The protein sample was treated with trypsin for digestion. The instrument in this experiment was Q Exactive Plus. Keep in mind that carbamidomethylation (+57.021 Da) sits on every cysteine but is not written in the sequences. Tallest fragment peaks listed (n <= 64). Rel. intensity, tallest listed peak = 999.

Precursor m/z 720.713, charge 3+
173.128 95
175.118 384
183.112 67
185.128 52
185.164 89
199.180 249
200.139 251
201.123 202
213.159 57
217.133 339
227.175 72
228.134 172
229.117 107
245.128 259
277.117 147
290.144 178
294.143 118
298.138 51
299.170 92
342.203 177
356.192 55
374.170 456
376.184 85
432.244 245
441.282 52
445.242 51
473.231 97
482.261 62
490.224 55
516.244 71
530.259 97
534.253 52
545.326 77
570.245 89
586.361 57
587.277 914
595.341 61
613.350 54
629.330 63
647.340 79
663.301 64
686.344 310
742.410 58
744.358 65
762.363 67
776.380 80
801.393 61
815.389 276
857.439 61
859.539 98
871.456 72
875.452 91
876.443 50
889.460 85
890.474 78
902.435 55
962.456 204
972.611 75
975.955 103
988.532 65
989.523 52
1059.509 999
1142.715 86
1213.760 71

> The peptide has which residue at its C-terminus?
Arginine, written R.

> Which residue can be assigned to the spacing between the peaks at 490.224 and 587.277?
The step is 97.053; proline (P) has residue mass 97.053 and matches it.

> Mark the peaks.
175.12 is y(1) | 290.14 is y(2) | 490.22 is y(4) | 587.28 is y(5) | 294.14 is y(5)++ | 686.34 is y(6) | 815.39 is y(7) | 962.46 is y(8) | 1059.51 is y(9) | 530.26 is y(9)++ | 227.18 is b(2) | 342.20 is b(3) | 613.35 is b(6) | 889.46 is b(8) | 988.53 is b(9) | 570.25 is y(5)-NH3 | 595.34 is b(6)-H2O | 742.41 is b(7)-H2O | 871.46 is b(8)-H2O | 199.18 is a(2) | 185.16 is internal-VI-CO | 201.12 is internal-ID-CO | 213.16 is internal-VI | 217.13 is internal-PF-CO | 229.12 is internal-ID | 245.13 is internal-PF | 277.12 is internal-FE | 298.14 is internal-PAE | 374.17 is internal-PFE | 376.18 is internal-FEV

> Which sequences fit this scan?
1. LIDLGTFEVIPFEVPAEDR - 0.99
Probable second peptide in the scan: NLAGLISLILPTSK (2+, m/z 720.45): 228.13 is b(2) | 299.17 is b(3) | 356.19 is b(4) | 432.24 is y(4) | 545.33 is y(5)